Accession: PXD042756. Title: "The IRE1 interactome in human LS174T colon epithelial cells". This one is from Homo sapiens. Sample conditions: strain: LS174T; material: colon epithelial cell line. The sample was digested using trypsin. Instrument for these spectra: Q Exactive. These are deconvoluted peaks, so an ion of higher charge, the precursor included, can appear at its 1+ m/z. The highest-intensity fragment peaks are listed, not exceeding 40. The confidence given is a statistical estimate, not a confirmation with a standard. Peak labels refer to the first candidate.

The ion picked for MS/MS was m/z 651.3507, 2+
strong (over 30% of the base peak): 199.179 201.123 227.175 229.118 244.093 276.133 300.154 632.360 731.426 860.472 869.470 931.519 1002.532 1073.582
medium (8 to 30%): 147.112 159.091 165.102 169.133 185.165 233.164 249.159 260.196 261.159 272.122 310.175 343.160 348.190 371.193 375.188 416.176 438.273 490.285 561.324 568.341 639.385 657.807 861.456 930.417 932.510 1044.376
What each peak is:
y1: 147.11
y2: 260.20
y4: 490.29
y5: 561.32
y6: 632.36
y7: 731.43
y8: 860.47
y11: 1073.58
b2: 229.12
b3: 300.15
b4: 371.19
a2: 201.12
internal EAA: 272.12
internal EAAA: 343.16
Top hit: VEAAAEVAATEIK (prob. 99%)
Monoisotopic mass: 1300.6874 Da
Bonds covered: 10 of 12
Protein: Heterogeneous nuclear ribonucleoprotein M (HNRNPM, P52272)
Observed mass: 1300.687 Da
Termini: one end was not made by the enzyme